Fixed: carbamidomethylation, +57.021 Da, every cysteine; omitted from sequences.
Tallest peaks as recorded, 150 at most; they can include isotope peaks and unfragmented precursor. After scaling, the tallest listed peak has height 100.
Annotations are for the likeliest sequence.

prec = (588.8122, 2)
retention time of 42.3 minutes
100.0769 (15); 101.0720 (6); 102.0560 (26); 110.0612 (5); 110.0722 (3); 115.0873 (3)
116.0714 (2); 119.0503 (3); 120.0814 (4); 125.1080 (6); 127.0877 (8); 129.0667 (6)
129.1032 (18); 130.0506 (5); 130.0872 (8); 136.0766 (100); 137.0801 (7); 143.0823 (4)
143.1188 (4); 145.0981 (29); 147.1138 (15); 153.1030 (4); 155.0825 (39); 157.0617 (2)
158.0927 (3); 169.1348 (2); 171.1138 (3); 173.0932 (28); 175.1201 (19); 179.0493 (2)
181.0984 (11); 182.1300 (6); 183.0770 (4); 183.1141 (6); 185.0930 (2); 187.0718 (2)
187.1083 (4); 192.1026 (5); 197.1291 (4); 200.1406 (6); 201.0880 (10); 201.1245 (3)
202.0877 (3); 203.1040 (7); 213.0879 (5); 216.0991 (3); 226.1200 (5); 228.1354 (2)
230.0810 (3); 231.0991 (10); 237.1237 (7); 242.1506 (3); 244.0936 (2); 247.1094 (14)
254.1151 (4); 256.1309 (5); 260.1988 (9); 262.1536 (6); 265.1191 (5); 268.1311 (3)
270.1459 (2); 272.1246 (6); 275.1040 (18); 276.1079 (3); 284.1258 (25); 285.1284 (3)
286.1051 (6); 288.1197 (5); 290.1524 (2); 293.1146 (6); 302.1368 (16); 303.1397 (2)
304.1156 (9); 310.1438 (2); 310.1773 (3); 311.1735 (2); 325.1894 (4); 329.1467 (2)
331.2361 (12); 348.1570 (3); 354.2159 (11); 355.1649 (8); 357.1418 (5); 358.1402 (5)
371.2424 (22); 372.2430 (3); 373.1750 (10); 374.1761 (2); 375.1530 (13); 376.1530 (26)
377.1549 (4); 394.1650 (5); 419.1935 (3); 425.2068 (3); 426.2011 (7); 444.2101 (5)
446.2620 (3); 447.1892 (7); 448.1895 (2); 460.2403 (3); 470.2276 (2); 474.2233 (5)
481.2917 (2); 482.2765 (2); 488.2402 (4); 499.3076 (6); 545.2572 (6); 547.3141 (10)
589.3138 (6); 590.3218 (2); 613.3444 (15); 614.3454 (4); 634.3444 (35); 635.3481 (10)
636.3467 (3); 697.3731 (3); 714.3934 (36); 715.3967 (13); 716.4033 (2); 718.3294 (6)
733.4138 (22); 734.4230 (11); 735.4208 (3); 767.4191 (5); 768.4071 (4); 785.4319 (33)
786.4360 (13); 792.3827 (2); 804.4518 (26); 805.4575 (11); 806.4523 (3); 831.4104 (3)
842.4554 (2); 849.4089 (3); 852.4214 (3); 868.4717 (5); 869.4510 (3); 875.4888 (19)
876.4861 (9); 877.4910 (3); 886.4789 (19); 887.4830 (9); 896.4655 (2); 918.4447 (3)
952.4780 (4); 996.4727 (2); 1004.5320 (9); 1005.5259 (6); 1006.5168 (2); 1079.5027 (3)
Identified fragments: 147.1138 y1 +K, 260.1988 y2 +L, 331.2361 y3 +A, 446.2620 y4 +D, 547.3141 y5 +T, 634.3444 y6 +S, 733.4138 y7 +V, 804.4518 y8 +A, 875.4888 y9 +A, 1004.5320 y10 +E, 173.0932 b2 +AT, 302.1368 b3 +E, 373.1750 b4 +A, 444.2101 b5 +A, 129.1032 y1-H2O, 130.0872 y1-NH3, 155.0825 b2-H2O, 284.1258 b3-H2O, 355.1649 b4-H2O, 426.2011 b5-H2O, 145.0981 a2, 242.1506 int. AAV, 254.1151 int. EAA-H2O, 272.1246 int. EAA, 286.1051 int. STD-H2O, 288.1197 int. TDA, 304.1156 int. STD, 375.1530 int. STDA, 102.0560 Imm-E, 285.1284 b3-H2O iso1, 303.1397 b3 iso1, 374.1761 b4 iso1, 635.3481 y6 iso1, 636.3467 y6 iso2, 734.4230 y7 iso1, 735.4208 y7 iso2, 805.4575 y8 iso1, 876.4861 y9 iso1, 877.4910 y9 iso2
Peptide: ATEAAVSTDALK
Probability correct: 0.99
Lower-ranked matches: none
Modifications: none; Formula: C49H85N13O20; Precursor mass error: +5.5 ppm; Bond coverage: 10 of 11; Source protein: ATP synthase subunit delta, mitochondrial (ATP16, A0A1D8PUD2); Protein positions: 22-33; Organism: Candida albicans; Residues the ladder does not order: A1-T2

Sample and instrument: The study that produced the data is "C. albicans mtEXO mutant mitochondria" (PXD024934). Origin (species): Candida albicans. Conditions of this sample: material: isolated mitochondria; extract: FASP trypsin digest. Digestion was done with trypsin. Acquisition details: instrument LTQ Orbitrap Elite, fragmentation HCD.